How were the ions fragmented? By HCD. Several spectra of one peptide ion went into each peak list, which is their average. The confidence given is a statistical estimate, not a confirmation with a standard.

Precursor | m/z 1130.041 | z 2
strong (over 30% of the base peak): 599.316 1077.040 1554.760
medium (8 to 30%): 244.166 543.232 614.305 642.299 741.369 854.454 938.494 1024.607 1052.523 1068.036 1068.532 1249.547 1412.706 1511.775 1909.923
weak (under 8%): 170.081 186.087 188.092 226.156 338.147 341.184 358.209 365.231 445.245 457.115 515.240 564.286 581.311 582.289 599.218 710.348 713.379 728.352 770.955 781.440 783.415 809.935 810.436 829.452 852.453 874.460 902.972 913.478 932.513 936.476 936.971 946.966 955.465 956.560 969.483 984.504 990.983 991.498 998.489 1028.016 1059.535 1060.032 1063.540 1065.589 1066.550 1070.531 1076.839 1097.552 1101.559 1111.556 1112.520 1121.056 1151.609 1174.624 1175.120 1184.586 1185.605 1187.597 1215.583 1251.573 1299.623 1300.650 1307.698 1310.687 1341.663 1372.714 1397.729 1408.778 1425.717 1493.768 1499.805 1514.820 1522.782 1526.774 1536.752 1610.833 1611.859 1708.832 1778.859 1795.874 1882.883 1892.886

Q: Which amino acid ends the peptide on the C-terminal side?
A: Lysine, i.e. K.

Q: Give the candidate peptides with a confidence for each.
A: GQYGHVVIDM[Oxidation]Y[Acetyl]PLEPGSNPK
Est. probability: 0.99

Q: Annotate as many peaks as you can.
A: 186.087 (b2), 226.156 (y2-H2O), 244.166 (y2), 341.184 (y3-NH3), 358.209 (y3), 445.245 (y4), 515.240 (a5), 543.232 (b5), 581.311 (y6-H2O), 582.289 (y6-NH3), 599.316 (y6), 614.305 (a6), 642.299 (b6), 710.348 (y7-H2O), 713.379 (a7), 728.352 (y7), 741.369 (b7), 854.454 (b8), 938.494 (y9), 946.966 (y17-H2O++), 969.483 (b9), 1052.523 (b10-CH4SO)